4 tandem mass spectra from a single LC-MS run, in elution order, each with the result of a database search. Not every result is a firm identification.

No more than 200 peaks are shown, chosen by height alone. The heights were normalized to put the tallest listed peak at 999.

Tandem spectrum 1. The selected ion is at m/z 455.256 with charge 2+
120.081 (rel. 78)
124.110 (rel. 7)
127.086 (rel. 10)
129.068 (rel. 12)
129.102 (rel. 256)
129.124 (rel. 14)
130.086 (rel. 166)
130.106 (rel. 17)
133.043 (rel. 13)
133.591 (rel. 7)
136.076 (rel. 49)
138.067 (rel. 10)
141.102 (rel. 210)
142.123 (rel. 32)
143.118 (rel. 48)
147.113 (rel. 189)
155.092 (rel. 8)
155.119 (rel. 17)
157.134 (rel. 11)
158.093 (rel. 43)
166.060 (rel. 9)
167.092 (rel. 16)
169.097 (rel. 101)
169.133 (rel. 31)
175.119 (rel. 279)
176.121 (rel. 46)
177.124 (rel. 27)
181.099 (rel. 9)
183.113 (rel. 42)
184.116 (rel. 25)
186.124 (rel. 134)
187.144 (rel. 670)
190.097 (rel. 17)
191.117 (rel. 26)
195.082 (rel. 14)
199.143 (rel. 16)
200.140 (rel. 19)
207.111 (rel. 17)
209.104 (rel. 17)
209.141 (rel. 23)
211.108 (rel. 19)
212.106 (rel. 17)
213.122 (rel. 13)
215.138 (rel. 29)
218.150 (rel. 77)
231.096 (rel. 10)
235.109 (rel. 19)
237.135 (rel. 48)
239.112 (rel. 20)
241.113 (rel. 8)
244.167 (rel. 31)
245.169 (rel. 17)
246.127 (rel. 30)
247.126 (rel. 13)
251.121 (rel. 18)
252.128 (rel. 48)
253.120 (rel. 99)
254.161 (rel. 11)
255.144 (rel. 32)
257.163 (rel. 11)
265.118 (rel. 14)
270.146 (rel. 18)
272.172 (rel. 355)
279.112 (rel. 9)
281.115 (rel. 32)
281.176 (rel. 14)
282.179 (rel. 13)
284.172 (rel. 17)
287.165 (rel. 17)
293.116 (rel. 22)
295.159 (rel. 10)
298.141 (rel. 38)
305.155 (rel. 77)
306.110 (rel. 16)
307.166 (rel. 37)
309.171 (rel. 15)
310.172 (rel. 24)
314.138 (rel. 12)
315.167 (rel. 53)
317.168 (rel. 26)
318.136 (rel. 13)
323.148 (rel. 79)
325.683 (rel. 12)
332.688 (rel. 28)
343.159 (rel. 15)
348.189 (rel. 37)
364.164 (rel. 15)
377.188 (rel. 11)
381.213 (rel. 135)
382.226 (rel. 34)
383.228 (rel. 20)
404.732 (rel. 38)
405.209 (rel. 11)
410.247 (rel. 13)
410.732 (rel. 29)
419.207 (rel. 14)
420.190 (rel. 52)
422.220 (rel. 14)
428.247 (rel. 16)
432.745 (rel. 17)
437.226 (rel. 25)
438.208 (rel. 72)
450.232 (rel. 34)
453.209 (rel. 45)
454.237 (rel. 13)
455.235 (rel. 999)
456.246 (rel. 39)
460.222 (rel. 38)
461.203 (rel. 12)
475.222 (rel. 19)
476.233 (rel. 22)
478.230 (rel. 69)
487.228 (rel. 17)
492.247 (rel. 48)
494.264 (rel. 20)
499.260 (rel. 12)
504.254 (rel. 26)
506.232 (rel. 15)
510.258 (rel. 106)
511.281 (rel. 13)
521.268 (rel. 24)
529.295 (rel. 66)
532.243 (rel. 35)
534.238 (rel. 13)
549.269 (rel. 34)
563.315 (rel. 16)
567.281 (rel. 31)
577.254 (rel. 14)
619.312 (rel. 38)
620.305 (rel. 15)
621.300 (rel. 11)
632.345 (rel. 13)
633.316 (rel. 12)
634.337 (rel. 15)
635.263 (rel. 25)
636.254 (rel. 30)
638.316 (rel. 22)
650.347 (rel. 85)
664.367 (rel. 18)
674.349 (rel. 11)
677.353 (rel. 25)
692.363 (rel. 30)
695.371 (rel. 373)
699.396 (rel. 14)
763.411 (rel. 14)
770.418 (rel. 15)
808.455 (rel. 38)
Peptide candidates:
- TIK[Carbamidomethyl]EYAK	75%
Peak annotations:
| m/z | ion |
|---|---|
| 129.102 | y1-H2O |
| 130.086 | y1-NH3 |
| 130.106 | y1-H2O isotope |
| 136.076 | imm. Y |
| 147.113 | y1 |
| 187.144 | a2 |
| 200.140 | y2-H2O |
| 215.138 | b2 |
| 218.150 | y2 |
| 348.189 | y5^2+ |
| 381.213 | y3 |
| 404.732 | y6^2+ |
| 428.247 | int IK[Carbamidomethyl]E |
| 460.222 | int K[Carbamidomethyl]EY-H2O |
| 478.230 | int K[Carbamidomethyl]EY |
| 492.247 | y4-H2O |
| 510.258 | y4 |
| 511.281 | b4-H2O |
| 529.295 | b4 |
| 549.269 | int K[Carbamidomethyl]EYA |
| 664.367 | a5 |
| 674.349 | b5-H2O |
| 677.353 | y5-H2O |
| 692.363 | b5 |
| 695.371 | y5 |
| 808.455 | y6 |

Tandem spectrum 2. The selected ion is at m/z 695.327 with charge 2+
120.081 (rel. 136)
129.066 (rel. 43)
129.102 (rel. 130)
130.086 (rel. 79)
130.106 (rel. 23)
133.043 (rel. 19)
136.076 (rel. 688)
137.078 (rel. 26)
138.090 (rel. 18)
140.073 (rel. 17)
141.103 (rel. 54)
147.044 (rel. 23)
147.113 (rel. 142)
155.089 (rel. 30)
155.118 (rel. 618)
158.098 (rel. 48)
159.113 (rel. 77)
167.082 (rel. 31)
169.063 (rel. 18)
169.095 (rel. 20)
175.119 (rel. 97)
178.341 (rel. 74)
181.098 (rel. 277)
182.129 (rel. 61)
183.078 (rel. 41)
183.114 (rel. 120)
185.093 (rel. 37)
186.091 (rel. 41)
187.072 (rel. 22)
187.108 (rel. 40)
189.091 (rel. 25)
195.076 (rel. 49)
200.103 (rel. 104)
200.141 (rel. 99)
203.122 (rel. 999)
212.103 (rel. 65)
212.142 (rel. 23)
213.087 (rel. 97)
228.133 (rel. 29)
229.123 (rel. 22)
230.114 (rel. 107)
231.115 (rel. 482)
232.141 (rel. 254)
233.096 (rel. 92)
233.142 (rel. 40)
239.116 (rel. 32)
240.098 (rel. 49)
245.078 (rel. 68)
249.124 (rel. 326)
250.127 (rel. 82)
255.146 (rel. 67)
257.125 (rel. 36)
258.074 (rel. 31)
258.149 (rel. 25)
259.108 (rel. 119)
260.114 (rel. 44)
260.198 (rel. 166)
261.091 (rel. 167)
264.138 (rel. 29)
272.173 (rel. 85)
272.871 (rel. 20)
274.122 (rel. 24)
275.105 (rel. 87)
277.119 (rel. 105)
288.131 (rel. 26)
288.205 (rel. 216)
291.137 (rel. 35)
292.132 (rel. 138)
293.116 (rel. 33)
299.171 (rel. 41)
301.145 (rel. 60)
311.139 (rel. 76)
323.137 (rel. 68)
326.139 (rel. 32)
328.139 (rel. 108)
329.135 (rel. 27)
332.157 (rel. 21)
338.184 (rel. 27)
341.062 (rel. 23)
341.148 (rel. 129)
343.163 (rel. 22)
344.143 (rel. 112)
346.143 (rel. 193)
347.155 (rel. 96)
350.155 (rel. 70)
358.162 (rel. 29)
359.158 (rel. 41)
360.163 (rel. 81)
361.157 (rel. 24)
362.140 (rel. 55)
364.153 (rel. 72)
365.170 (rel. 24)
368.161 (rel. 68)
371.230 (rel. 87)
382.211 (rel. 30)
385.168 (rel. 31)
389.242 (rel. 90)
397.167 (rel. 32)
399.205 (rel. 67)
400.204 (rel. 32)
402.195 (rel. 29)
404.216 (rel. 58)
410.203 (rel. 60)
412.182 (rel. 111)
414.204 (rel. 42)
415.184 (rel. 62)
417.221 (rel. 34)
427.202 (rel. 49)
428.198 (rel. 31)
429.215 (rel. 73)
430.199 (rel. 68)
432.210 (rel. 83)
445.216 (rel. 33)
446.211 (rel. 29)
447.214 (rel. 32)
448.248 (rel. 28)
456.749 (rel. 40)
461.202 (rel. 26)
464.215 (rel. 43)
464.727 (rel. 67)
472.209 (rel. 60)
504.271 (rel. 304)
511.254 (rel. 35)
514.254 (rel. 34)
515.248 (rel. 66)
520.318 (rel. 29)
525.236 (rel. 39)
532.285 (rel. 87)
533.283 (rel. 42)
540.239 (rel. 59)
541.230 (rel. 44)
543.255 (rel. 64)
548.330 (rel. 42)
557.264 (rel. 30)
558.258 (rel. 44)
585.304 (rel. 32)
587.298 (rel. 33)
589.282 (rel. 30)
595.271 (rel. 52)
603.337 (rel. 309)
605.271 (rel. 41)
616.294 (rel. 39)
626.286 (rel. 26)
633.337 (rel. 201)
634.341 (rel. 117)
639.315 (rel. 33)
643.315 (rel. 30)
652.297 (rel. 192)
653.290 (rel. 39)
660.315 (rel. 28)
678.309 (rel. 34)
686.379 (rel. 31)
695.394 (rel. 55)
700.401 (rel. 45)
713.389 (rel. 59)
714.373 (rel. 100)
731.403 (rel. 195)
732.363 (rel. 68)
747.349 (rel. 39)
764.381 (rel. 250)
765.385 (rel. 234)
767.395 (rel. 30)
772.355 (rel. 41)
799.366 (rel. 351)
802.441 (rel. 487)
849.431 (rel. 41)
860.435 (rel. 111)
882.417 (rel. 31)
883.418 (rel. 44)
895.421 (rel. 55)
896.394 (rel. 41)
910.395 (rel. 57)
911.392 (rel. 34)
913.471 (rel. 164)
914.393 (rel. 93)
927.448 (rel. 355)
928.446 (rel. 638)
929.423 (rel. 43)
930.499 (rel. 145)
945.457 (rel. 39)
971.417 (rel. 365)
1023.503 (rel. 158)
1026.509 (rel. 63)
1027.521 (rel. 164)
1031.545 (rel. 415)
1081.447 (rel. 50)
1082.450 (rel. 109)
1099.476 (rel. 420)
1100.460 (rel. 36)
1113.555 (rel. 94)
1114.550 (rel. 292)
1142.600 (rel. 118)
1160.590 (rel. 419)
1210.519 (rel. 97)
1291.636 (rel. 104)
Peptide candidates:
- EFSVYMTK[Carbamidomethyl]DGR	75%
Peak annotations:
| m/z | ion |
|---|---|
| 120.081 | imm. F |
| 136.076 | imm. Y |
| 137.078 | imm. Y isotope |
| 175.119 | y1 |
| 232.141 | y2 |
| 233.142 | y2 isotope |
| 249.124 | a2 |
| 250.127 | a2 isotope |
| 259.108 | b2-H2O |
| 260.114 | b2-H2O isotope |
| 277.119 | b2 |
| 346.143 | b3-H2O |
| 364.153 | b3 |
| 445.216 | b4-H2O |
| 515.248 | y4-NH3 |
| 532.285 | y4 |
| 557.264 | y9^2+ |
| 626.286 | b5 |
| 633.337 | y5 |
| 634.341 | y5 isotope |
| 747.349 | y6-NH3 |
| 764.381 | y6 |
| 765.385 | y6 isotope |
| 910.395 | y7-NH3 |
| 911.392 | y7-NH3 isotope |
| 927.448 | y7 |
| 1026.509 | y8 |
| 1113.555 | y9 |

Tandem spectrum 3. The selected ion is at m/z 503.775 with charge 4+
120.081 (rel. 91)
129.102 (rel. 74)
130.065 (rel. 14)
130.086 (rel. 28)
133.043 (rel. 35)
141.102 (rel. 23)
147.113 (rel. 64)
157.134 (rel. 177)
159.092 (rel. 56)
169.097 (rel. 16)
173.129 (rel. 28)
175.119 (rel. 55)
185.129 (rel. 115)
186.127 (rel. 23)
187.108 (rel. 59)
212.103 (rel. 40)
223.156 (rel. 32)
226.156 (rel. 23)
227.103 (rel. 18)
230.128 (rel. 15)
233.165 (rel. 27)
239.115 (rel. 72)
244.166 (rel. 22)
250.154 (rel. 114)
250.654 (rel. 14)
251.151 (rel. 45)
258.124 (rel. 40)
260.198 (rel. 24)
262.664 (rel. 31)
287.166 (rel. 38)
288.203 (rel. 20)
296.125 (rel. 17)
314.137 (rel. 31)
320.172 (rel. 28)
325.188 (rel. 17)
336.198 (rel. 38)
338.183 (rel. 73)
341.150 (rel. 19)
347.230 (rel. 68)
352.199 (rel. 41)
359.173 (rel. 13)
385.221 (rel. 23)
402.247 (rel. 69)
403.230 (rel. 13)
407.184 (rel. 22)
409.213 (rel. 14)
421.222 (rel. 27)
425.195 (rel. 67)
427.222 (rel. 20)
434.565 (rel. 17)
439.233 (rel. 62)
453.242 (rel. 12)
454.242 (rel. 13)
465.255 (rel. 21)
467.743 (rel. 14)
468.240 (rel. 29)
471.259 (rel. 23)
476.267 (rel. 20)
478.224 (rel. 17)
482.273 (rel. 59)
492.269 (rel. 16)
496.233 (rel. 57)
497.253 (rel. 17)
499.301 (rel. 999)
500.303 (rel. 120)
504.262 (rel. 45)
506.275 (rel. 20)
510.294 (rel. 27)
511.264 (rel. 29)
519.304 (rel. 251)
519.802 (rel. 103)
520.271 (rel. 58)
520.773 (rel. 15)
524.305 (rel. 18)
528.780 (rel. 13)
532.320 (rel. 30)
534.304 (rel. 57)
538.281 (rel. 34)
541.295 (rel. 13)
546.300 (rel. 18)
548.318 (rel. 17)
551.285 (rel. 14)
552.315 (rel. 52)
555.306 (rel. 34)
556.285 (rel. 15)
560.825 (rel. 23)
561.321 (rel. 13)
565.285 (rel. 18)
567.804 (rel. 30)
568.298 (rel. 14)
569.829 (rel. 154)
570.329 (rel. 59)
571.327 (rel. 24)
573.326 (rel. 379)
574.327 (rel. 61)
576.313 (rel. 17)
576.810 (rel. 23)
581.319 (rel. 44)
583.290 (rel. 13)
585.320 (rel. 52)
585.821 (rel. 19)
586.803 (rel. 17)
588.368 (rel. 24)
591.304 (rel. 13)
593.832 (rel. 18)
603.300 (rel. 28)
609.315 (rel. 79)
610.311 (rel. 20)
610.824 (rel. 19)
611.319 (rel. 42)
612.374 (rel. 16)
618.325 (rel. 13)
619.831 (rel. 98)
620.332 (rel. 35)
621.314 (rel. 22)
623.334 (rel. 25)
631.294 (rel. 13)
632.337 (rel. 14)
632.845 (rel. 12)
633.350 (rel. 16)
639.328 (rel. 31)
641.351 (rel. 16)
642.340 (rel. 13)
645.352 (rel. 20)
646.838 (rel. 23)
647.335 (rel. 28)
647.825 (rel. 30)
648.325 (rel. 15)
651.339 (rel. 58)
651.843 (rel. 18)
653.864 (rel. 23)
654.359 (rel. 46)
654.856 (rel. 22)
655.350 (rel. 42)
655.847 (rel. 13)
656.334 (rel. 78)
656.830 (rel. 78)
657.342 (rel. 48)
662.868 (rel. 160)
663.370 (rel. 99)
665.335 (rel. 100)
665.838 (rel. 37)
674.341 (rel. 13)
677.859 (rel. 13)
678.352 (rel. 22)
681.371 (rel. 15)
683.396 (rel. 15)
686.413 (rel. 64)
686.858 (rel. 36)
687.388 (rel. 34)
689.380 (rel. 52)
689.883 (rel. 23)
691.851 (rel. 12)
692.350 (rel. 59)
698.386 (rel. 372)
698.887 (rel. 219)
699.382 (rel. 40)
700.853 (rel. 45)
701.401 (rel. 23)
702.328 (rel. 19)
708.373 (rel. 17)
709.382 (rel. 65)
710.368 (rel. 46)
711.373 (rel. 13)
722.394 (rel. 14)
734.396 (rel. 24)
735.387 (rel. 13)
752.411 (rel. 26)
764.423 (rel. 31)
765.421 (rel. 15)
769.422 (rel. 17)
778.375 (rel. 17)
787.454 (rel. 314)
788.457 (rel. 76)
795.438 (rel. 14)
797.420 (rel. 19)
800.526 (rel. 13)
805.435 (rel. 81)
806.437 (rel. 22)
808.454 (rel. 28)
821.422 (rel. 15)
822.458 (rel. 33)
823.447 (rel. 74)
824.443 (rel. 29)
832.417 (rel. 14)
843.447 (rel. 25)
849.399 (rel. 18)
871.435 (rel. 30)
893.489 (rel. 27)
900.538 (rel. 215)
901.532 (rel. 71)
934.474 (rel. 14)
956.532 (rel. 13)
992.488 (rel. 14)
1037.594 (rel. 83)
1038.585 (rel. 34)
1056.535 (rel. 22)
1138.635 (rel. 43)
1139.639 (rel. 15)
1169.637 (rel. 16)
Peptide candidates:
- SLHTLFGDK[Carbamidomethyl]LC[Carbamidomethyl]AIPNLR	75%
Peak annotations:
| m/z | ion |
|---|---|
| 120.081 | imm. F |
| 133.043 | imm. C(cam) |
| 173.129 | a2 |
| 175.119 | y1 |
| 250.154 | y4^2+ |
| 250.654 | y4^2+ isotope |
| 288.203 | y2 |
| 320.172 | b3-H2O |
| 325.188 | int IPN |
| 338.183 | b3 |
| 352.199 | int LHT |
| 385.221 | y3-NH3 |
| 402.247 | y3 |
| 421.222 | b4-H2O |
| 439.233 | b4 |
| 471.259 | int GDK[Carbamidomethyl]L |
| 482.273 | y4-NH3 |
| 499.301 | y4 |
| 500.303 | y4 isotope |
| 520.271 | b9-NH3^2+ |
| 520.773 | b9-NH3^2+ isotope |
| 528.780 | b9^2+ |
| 534.304 | b5-H2O |
| 552.315 | b5 |
| 576.313 | b10-H2O^2+ |
| 576.810 | b10-NH3^2+ |
| 585.320 | b10^2+ |
| 585.821 | b10^2+ isotope |
| 656.334 | b11-H2O^2+ |
| 656.830 | b11-H2O^2+ isotope |
| 665.335 | b11^2+ |
| 665.838 | b11^2+ isotope |
| 681.371 | b6-H2O |
| 691.851 | b12-H2O^2+ |
| 700.853 | b12^2+ |
| 843.447 | y7 |
| 871.435 | b8 |
| 956.532 | y8 |
| 1169.637 | b10 |

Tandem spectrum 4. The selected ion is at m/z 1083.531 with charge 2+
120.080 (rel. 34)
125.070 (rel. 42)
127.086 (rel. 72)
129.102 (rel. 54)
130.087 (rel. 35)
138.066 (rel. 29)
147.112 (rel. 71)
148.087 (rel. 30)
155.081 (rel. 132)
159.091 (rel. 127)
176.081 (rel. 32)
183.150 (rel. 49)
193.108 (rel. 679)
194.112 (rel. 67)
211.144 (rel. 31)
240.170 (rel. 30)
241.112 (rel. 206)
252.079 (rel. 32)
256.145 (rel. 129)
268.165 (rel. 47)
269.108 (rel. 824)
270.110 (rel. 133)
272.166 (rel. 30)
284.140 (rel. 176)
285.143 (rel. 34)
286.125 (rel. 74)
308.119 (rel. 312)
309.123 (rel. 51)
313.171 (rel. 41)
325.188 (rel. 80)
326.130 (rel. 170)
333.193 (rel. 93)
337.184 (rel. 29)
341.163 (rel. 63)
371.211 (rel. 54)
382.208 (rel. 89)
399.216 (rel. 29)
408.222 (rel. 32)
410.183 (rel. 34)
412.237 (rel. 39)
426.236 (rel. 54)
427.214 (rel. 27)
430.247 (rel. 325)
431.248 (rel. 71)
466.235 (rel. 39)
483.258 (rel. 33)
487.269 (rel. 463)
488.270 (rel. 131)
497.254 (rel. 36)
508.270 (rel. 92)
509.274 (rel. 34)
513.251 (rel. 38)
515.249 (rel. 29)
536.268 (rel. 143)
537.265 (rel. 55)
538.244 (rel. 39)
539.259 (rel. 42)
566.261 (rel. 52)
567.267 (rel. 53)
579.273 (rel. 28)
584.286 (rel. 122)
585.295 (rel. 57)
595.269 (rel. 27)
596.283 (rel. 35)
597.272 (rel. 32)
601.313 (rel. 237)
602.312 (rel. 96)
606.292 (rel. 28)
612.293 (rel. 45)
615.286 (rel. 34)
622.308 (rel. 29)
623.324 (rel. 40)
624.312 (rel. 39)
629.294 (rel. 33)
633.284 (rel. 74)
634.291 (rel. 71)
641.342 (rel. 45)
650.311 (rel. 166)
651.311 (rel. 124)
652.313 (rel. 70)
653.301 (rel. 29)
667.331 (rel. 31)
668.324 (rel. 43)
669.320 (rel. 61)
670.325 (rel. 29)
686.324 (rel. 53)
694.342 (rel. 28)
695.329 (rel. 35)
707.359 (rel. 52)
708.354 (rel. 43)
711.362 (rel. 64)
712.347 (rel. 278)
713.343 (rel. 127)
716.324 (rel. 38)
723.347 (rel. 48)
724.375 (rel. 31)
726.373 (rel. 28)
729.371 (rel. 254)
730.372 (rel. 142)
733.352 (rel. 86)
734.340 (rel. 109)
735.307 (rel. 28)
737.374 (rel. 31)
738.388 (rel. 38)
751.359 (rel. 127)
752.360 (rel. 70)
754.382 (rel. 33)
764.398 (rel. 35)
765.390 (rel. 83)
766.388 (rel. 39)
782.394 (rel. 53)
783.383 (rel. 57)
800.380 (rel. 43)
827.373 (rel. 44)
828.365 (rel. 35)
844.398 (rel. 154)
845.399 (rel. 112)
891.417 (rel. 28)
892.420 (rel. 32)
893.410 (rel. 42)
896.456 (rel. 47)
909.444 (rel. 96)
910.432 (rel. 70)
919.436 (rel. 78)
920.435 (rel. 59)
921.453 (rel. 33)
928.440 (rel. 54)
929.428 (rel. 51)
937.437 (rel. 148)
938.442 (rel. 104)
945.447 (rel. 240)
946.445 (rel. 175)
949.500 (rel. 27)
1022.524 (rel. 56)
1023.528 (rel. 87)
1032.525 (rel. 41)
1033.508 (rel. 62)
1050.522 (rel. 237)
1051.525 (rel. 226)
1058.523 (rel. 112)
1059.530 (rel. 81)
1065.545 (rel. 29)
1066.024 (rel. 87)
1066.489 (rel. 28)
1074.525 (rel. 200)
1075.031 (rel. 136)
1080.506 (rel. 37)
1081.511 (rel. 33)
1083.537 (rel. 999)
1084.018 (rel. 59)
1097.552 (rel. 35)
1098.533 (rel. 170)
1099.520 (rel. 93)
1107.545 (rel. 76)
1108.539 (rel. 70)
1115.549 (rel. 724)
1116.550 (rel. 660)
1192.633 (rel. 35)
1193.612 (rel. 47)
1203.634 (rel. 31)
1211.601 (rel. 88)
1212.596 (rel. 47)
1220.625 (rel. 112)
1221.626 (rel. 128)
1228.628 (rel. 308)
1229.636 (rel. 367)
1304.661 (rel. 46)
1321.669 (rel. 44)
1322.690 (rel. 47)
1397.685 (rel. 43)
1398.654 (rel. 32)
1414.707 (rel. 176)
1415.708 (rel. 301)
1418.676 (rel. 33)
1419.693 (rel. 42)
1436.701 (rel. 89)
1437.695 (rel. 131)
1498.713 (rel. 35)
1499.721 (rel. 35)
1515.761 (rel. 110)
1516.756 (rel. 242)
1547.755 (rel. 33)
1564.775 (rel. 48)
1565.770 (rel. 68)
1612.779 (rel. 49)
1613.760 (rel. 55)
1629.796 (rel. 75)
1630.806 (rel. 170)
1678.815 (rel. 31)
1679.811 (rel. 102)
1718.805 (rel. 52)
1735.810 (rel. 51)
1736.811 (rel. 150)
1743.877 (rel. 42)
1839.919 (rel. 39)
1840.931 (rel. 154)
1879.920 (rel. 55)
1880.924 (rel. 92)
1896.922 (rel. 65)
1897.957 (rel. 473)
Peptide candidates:
- HMGPLNTWIGLTDQNGPWK picked at isotope +1	99%
Mods: none
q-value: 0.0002
Protein match: Asialoglycoprotein receptor 1 (Asgr1, P34927)
Location: 203-221
Peak annotations:
| m/z | ion |
|---|---|
| 127.086 | int GP-CO |
| 129.102 | y1-H2O |
| 130.087 | y1-NH3 |
| 147.112 | y1 |
| 155.081 | int GP |
| 159.091 | imm. W |
| 183.150 | int PL-CO |
| 211.144 | int PL |
| 241.112 | a2 |
| 256.145 | int PW-CO |
| 268.165 | int GPL |
| 269.108 | b2 |
| 270.110 | b2 isotope |
| 284.140 | int PW |
| 285.143 | int PW isotope |
| 286.125 | int MGP |
| 308.119 | b3-H2O |
| 309.123 | b3-H2O isotope |
| 325.188 | int PLN |
| 326.130 | b3 |
| 333.193 | y2 |
| 341.163 | int GPW |
| 382.208 | int GPLN |
| 412.237 | y3-H2O |
| 426.236 | int PLNT |
| 430.247 | y3 |
| 431.248 | y3 isotope |
| 487.269 | y4 |
| 488.270 | y4 isotope |
| 508.270 | a5 |
| 509.274 | a5 isotope |
| 536.268 | b5 |
| 584.286 | y5-NH3 |
| 601.313 | y5 |
| 602.312 | y5 isotope |
| 633.284 | b6-NH3 |
| 634.291 | b6-NH3 isotope |
| 650.311 | b6 |
| 651.311 | b6 isotope |
| 652.313 | b6 2nd isotope |
| 712.347 | y6-NH3 |
| 729.371 | y6 |
| 730.372 | y6 isotope |
| 733.352 | b7-H2O |
| 734.340 | b7-NH3 |
| 751.359 | b7 |
| 752.360 | b7 isotope |
| 827.373 | y7-NH3 |
| 844.398 | y7 |
| 845.399 | y7 isotope |
| 909.444 | a8 |
| 919.436 | b8-H2O |
| 920.435 | b8-H2O isotope |
| 937.437 | b8 |
| 938.442 | b8 isotope |
| 945.447 | y8 |
| 946.445 | y8 isotope |
| 1022.524 | a9 |
| 1023.528 | a9 isotope |
| 1032.525 | b9-H2O |
| 1033.508 | b9-NH3 |
| 1050.522 | b9 |
| 1051.525 | b9 isotope |
| 1058.523 | y9 |
| 1059.530 | y9 isotope |
| 1074.525 | precursor-NH3^2+ |
| 1075.031 | precursor-NH3^2+ isotope |
| 1097.552 | y10-H2O |
| 1098.533 | y10-NH3 |
| 1107.545 | b10 |
| 1108.539 | b10 isotope |
| 1115.549 | y10 |
| 1116.550 | y10 isotope |
| 1192.633 | a11 |
| 1211.601 | y11-NH3 |
| 1212.596 | y11-NH3 isotope |
| 1220.625 | b11 |
| 1221.626 | b11 isotope |
| 1228.628 | y11 |
| 1229.636 | y11 isotope |
| 1304.661 | b12-NH3 |
| 1321.669 | b12 |
| 1397.685 | y12-NH3 |
| 1414.707 | y12 |
| 1415.708 | y12 isotope |
| 1418.676 | b13-H2O |
| 1419.693 | b13-NH3 |
| 1436.701 | b13 |
| 1437.695 | b13 isotope |
| 1515.761 | y13 |
| 1516.756 | y13 isotope |
| 1547.755 | b14-NH3 |
| 1564.775 | b14 |
| 1565.770 | b14 isotope |
| 1612.779 | y14-NH3 |
| 1629.796 | y14 |
| 1630.806 | y14 isotope |
| 1678.815 | b15 |
| 1679.811 | b15 isotope |
| 1718.805 | b16-NH3 |
| 1735.810 | b16 |
| 1736.811 | b16 isotope |
| 1879.920 | y17-NH3 |
| 1880.924 | y17-NH3 isotope |

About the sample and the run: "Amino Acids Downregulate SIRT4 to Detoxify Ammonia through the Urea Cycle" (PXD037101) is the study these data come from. The sample originates from Mus musculus. The study asks how amino acids regulate ammonia removal and shows that SIRT4 removes lysine carbamylation from ornithine transcarbamylase (OTC K307) to inactivate it. These two runs are carbamyl-lysine-enriched peptide analyses of mouse liver, used to screen for carbamylated proteins. The sample: material: liver; extract: carbamyl-lysine peptide immunoenrichment. Protein digestion was performed with trypsin. Instrument and fragmentation method: Orbitrap Fusion Lumos, HCD.